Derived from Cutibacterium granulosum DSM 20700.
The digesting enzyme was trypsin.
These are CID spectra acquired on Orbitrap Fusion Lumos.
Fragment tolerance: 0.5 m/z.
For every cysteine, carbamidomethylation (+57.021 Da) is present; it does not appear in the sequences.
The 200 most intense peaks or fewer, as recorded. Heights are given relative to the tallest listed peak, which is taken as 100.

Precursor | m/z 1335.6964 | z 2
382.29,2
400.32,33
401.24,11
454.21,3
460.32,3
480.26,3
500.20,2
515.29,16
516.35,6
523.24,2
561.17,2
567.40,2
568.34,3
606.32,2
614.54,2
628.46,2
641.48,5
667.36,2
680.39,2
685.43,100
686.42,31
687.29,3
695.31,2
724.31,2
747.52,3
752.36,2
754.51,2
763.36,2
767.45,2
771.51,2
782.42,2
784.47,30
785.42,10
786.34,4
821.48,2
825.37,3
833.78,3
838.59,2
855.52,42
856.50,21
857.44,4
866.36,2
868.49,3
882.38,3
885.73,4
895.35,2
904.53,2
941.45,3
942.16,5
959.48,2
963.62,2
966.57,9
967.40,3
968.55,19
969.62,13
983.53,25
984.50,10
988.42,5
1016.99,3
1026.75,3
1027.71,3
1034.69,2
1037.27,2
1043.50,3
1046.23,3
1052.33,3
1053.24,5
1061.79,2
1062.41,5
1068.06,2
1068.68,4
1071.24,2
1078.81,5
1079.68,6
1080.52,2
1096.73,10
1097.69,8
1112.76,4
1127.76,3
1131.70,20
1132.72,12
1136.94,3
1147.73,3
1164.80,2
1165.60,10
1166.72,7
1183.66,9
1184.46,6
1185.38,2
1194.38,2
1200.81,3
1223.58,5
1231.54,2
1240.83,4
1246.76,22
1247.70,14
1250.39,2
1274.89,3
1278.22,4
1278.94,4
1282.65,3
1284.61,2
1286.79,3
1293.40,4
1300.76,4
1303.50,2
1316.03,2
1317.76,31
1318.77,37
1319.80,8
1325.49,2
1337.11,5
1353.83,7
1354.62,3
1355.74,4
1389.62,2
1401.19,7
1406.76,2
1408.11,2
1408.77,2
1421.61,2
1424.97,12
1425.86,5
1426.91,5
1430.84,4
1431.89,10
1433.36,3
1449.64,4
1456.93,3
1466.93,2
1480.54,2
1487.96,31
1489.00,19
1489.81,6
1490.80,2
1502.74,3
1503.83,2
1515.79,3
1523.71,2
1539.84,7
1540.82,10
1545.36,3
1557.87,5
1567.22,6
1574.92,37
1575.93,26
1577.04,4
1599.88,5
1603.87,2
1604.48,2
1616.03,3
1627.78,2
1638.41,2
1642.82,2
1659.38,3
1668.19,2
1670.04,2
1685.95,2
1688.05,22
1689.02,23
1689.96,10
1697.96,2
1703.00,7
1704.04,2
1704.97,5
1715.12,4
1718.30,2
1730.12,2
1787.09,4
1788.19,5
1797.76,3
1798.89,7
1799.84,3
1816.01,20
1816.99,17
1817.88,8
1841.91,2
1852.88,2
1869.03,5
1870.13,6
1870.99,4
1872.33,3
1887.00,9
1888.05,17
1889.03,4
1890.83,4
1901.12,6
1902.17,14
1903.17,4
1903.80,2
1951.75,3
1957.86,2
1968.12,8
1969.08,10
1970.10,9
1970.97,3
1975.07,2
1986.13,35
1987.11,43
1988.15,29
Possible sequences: {"DGVGAIQENVLSGLADYLAVGIDPQR": 0.99}
Modifications: none
Molecular formula: C116H188N32O40
Monoisotopic mass: 2669.3661 Da
Intensity explained: 62%
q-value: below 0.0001
Source protein: Tryptophan--tRNA ligase (L860_03625, A0A9X5LTV3)
Residues: 83-108
Measured neutral mass: 2669.378 Da
Residues the ladder does not order: D1-Q7, P24-R26
Peak identities:
* 685.43 = y(6)
* 1987.11 = b(20) isotope
* 855.52 = y(8)
* 1574.92 = y(15)
* 1986.13 = b(20)
* 400.32 = y(3)
* 1317.76 = y(12)
* 686.42 = y(6) isotope
* 1487.96 = y(14)
* 784.47 = y(7)
* 1575.93 = y(15) isotope
* 983.53 = b(10)
* 1689.02 = y(16) isotope
* 1688.05 = y(16)
* 1246.76 = y(11)
* 1816.01 = b(18)
* 1131.70 = y(10)
* 1489.00 = y(14) isotope
* 968.55 = y(9)
* 1816.99 = b(18) isotope
* 515.29 = y(4)
* 1247.70 = y(11) isotope
* 969.62 = y(9) isotope
* 1132.72 = y(10) isotope
* 1424.97 = b(15)
* 401.24 = y(3) isotope
* 1096.73 = b(11)
* 1165.60 = b(12)-H2O
* 1969.08 = b(20)-NH3
* 984.50 = b(10) isotope
* 785.42 = y(7) isotope
* 966.57 = b(10)-NH3
* 1183.66 = b(12)
* 1887.00 = b(19)
* 1970.10 = b(20)-NH3 isotope
* 1097.69 = b(11) isotope
* 1968.12 = b(20)-H2O
* 1539.84 = b(16)
* 1703.00 = b(17)
* 1353.83 = b(14)
* 1184.46 = b(12) isotope
* 1901.12 = y(18)
* 1870.13 = b(19)-H2O isotope
* 516.35 = y(4) isotope
* 1557.87 = y(15)-NH3
* 1869.03 = b(19)-H2O
* 1425.86 = b(15) isotope
* 1788.19 = y(17) isotope
* 641.48 = b(7)
* 1068.68 = a(11)
* 1300.76 = y(12)-NH3
* 1787.09 = y(17)
* 1430.84 = y(13)
* 967.40 = b(10)-NH3 isotope
* 628.46 = y(5)
* 1704.04 = b(17) isotope
* 752.36 = b(8)-H2O
* 1406.76 = b(15)-H2O
* 767.45 = y(7)-NH3